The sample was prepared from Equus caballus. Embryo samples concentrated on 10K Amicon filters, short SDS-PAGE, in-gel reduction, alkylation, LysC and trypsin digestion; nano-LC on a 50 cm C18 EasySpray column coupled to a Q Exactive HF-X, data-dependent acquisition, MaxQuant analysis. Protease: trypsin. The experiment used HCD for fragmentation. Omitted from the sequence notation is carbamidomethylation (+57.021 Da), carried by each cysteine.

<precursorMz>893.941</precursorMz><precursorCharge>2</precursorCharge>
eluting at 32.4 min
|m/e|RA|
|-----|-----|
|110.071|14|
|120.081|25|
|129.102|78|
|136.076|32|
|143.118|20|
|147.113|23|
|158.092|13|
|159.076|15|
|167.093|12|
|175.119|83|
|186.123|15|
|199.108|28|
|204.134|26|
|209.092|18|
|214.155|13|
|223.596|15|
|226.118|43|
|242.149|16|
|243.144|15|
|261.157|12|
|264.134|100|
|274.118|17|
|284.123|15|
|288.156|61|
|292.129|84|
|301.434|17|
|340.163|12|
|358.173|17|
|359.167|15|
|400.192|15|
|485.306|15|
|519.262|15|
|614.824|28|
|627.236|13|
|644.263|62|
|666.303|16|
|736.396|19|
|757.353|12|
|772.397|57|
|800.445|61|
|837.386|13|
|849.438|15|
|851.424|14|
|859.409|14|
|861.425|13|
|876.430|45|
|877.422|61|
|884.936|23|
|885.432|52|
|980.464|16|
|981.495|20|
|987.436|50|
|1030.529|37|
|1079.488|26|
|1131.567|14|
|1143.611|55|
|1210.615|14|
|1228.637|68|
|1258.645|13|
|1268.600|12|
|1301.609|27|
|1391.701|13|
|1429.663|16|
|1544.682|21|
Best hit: AGDREDITEPAICALR
Estimated confidence: 99%
Modifications: only the fixed ones
Formula: C73H123N23O27S
Monoisotopic mass: 1785.8679 Da
Share of listed intensity explained: 32%
Bonds covered: 8 of 15
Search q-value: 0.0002
Fragment ions: 158.092 = y1-NH3, 175.119 = y1, 400.192 = b4, 519.262 = y4, 627.236 = b6-NH3, 644.263 = b6, 757.353 = b7, 772.397 = y13++, 800.445 = y7, 884.936 = precursor-H2O++, 885.432 = precursor-NH3++, 987.436 = b9, 1030.529 = y9, 1143.611 = y10, 1258.645 = y11, 1268.600 = b12